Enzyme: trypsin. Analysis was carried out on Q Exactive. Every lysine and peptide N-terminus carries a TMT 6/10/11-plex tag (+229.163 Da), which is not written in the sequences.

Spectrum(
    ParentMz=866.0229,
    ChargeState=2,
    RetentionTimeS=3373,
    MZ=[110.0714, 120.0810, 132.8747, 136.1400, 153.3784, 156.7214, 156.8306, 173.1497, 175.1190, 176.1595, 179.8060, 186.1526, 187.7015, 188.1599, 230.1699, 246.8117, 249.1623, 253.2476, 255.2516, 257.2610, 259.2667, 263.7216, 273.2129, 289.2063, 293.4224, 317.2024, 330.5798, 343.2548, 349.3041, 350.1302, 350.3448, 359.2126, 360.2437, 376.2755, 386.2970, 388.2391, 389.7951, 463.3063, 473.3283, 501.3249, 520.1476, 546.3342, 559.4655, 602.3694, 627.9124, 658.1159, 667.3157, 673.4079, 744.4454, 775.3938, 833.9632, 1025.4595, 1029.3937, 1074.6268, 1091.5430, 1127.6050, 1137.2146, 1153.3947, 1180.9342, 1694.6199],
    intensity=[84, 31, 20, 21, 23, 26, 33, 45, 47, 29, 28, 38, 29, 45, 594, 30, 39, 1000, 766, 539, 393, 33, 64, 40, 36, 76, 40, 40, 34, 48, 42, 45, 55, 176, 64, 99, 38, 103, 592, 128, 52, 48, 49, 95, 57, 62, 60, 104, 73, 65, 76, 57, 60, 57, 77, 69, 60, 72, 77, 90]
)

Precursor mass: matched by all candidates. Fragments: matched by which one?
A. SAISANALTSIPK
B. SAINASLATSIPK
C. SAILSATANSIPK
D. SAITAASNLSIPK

Option D.

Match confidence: confident
Annotated peaks:
376.2755: y1
473.3283: y2
317.2024: b1
388.2391: b2
501.3249: b3
602.3694: b4
673.4079: b5
744.4454: b6
289.2063: a1
360.2437: a2
230.1699: intact tag